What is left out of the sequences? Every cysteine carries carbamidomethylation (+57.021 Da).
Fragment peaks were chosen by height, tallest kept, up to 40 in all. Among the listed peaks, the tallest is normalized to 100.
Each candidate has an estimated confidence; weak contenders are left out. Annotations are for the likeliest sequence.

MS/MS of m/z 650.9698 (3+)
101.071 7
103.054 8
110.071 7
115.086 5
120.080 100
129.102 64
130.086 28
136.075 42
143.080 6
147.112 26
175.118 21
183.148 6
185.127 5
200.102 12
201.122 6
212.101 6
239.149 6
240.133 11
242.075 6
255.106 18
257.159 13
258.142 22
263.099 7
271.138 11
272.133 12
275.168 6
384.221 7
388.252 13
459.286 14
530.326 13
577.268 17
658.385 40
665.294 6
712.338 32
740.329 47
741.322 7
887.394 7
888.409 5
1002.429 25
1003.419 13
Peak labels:
  147.112 y1 +K
  275.168 y2 +Q
  388.252 y3 +L
  459.286 y4 +A
  530.326 y5 +A
  658.385 y7 +GA
  272.133 b2 +DR
  577.268 b5 +FGT
  740.329 b6 +Y
  887.394 b7 +F
  1002.429 b8 +D
  129.102 y1-H2O
  130.086 y1-NH3
  257.159 y2-H2O
  258.142 y2-NH3
  255.106 b2-NH3
  712.338 a6
  115.086 AA-CO internal
  143.080 AA internal
  185.127 AL internal
  200.102 GAA internal
  263.099 FD internal
  271.138 GAAA internal
  384.221 AALQ internal
  101.071 imm(Q)
  120.080 imm(F)
  136.075 imm(Y)
Candidate sequences:
1) DRFGTYFDGSM[Oxidation]GAAALQK (secure)
Mods: oxidation on M11; Mass error: -3.4 ppm; Explained intensity: 85%; Taxon: Streptomyces coelicolor; Measured neutral mass: 1949.888 Da; Stretches of unproven order: D1-R2, F3-T5, G9-M11, G12-A13

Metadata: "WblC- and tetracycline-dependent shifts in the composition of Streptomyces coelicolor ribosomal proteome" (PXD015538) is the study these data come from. The origin of the sample is Streptomyces coelicolor A3(2). The sample: strain: A3(2); material: 70S ribosome fraction; genotype: wild type; treatment: untreated. Proteolysis was carried out with trypsin. Acquisition details: instrument Q Exactive, fragmentation HCD.